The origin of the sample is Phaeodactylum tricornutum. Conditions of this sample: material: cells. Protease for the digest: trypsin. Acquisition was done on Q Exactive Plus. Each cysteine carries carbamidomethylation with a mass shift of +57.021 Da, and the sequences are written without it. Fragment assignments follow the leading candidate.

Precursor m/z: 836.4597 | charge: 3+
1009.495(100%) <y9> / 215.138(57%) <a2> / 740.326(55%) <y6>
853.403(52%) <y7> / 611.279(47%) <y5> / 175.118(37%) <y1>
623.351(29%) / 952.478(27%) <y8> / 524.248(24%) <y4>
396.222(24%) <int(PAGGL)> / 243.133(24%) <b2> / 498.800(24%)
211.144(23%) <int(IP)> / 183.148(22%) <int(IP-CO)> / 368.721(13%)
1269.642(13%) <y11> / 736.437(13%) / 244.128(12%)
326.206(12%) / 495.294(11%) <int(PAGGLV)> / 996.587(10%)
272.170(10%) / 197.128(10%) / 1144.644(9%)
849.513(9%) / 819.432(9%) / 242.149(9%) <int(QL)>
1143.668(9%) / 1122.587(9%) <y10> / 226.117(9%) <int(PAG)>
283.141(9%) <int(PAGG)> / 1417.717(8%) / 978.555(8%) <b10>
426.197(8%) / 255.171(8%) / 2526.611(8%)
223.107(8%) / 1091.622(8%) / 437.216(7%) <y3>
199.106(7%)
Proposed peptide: EIPAGGLVQLLFFIGVLESSVM(+31.99)R, probable, 85%; another sequence or form, unlikely, 15%
PTMs: dioxidation on M22
Formula: C115H187N27O33S
Calculated monoisotopic mass: 2506.3505 Da
Share of listed intensity explained: 72%
Backbone bonds with an ion: 12 of 22
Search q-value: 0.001
Residues the ladder does not order: E1-I2, P3-L10, L11-F12, V21-M22